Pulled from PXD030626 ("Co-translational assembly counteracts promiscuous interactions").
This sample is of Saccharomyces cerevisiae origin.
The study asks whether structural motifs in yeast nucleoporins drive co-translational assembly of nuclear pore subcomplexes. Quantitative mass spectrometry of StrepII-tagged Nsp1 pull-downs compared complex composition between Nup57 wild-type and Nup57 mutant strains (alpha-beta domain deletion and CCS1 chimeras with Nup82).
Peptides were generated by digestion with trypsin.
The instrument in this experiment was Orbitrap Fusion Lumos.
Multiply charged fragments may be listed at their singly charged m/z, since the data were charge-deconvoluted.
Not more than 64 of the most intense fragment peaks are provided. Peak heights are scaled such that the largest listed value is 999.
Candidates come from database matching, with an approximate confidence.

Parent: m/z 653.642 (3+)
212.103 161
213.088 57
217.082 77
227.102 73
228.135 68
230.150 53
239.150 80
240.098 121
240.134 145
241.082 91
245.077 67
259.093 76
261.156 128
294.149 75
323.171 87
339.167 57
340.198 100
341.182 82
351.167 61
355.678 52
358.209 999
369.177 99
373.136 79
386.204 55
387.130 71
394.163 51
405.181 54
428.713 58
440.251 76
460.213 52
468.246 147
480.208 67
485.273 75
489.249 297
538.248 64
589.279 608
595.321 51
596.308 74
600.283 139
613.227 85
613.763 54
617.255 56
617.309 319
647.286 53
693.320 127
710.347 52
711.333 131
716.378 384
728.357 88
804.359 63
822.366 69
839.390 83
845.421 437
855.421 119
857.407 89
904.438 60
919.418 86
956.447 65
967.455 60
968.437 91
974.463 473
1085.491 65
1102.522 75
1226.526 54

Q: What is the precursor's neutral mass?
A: Neutral mass: 1957.904 Da; formula: (m/z − 1.00728) × 3.

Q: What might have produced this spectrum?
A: QKEVQDEQEEVQMPNK
Reliability: very high, 99%
Next best: -

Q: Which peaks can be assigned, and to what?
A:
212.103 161 internal PN
213.088 57 ?
217.082 77 internal DE-28
227.102 73 ?
228.135 68 internal VQ
230.150 53 ?
239.150 80 b2-18
240.098 121 ?
240.134 145 b2-17
241.082 91 internal EE-18
245.077 67 internal DE
259.093 76 internal EE
261.156 128 y2
294.149 75 ?
323.171 87 ?
339.167 57 ?
340.198 100 y3-18
341.182 82 y3-17
351.167 61 ?
355.678 52 b6-18^2+
358.209 999 y3
369.177 99 b3-17
373.136 79 internal QDE
386.204 55 b3
387.130 71 ?
394.163 51 ?
405.181 54 ?
428.713 58 ?
440.251 76 ?
460.213 52 ?
468.246 147 b4-17
480.208 67 ?
485.273 75 b4
489.249 297 y4
538.248 64 ?
589.279 608 ?
595.321 51 b5-18
596.308 74 b5-17
600.283 139 y5-17
613.227 85 ?
613.763 54 b10-17^2+
617.255 56 ?
617.309 319 y5
647.286 53 ?
693.320 127 ?
710.347 52 b6-18
711.333 131 b6-17
716.378 384 y6
728.357 88 b6
804.359 63 ?
822.366 69 ?
839.390 83 b7-18
845.421 437 y7
855.421 119 ?
857.407 89 b7
904.438 60 ?
919.418 86 ?
956.447 65 y8-18
967.455 60 b8-18
968.437 91 b8-17
974.463 473 y8
1085.491 65 y9-17
1102.522 75 y9
1226.526 54 b10-17

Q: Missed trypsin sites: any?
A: 1 in total, after K2.

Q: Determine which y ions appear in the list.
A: y2, y3, y4, y5, y6, y7, y8 and y9.

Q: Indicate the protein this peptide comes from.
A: Uncharacterized protein YCR016W (YCR016W, P25617), residues 245 to 260.

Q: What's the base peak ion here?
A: It is y3 at m/z 358.209: the last 3 residues (PNK), charge 1+.